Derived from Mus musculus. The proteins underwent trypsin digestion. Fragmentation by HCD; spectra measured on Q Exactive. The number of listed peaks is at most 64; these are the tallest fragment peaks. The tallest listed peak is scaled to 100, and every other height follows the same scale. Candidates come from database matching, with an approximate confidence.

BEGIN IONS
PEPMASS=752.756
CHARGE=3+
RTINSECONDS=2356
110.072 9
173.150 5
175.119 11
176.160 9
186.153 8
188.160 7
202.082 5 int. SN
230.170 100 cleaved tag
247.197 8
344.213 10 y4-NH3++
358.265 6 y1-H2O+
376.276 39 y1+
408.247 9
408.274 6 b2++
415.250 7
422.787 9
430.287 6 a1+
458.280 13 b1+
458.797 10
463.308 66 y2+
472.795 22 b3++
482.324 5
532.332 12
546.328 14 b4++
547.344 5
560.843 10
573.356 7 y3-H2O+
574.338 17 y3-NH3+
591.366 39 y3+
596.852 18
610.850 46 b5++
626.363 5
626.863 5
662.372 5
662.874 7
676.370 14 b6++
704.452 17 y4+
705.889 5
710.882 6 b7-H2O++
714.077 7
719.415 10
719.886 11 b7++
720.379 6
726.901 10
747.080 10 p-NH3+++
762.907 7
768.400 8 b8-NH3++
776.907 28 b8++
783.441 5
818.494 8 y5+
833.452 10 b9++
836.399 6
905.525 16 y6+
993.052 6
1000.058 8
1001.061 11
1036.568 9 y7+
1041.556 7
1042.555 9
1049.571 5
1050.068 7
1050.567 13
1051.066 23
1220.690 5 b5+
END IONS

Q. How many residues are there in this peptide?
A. The peptide has 12 residues.

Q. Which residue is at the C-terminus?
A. K, that is, lysine.

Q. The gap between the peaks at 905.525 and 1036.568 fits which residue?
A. The step is 131.043; methionine (M) has residue mass 131.040 and matches it.

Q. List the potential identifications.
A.
1) (tmt)-K(succ)K(tmt)EFEMSNLQSK(tmt) | 90%

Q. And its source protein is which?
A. Myosin-2 (Myh2, G3UW82), residues 1089 to 1100 (shared; other genes: 2).